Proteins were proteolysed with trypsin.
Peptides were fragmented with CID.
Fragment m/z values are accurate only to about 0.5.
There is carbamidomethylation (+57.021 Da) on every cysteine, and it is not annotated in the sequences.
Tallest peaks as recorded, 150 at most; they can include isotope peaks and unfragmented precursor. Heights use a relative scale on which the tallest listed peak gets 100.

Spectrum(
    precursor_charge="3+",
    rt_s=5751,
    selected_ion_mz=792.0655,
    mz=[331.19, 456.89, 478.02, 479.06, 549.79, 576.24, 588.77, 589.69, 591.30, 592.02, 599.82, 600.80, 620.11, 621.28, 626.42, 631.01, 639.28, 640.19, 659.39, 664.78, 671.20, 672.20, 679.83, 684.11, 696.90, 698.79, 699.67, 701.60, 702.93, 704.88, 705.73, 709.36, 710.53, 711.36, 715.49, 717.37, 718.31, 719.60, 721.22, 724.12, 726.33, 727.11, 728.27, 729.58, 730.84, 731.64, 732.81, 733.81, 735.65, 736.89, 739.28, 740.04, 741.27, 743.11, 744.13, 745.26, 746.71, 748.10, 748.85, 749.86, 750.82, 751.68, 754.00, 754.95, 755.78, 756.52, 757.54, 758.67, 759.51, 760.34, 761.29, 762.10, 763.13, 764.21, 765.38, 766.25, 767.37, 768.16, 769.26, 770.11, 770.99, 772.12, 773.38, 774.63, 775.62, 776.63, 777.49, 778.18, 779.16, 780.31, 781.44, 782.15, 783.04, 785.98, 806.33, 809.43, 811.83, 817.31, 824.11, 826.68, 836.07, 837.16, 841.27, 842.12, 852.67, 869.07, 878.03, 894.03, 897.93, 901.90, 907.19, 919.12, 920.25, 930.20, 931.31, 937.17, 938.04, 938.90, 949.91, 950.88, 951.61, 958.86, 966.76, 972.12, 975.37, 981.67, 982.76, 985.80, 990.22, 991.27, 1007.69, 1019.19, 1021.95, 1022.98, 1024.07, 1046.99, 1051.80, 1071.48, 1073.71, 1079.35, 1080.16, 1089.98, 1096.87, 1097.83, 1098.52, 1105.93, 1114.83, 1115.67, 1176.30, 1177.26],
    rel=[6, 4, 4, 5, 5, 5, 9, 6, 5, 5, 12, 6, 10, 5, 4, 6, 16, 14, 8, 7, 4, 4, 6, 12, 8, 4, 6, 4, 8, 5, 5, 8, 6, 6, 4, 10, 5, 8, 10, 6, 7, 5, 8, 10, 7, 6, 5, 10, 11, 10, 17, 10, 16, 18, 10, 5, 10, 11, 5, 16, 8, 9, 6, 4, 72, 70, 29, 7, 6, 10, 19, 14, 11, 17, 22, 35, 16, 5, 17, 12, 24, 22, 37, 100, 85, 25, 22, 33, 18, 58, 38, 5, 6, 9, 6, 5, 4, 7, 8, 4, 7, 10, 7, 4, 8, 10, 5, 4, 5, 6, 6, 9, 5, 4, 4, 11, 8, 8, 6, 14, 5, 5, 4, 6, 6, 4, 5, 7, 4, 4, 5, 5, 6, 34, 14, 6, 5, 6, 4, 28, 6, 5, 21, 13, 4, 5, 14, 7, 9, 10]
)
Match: FPVLYWLSGLTCTDENFIAK (confidence 90%)
Chemical formula: C112H164N24O31S | Calculated mass: 2373.1715 Da | Precursor error: +1.3 ppm | Matched intensity: 6% | Neutral mass: 2373.175 Da
Matched peaks: 331.19 -> y3, 588.77 -> b10²⁺, 599.82 -> y10²⁺, 639.28 -> b11²⁺, 721.22 -> y6, 728.27 -> y13²⁺, 806.33 -> b6, 1079.35 -> b18²⁺ or y9-H2O, 1114.83 -> b19²⁺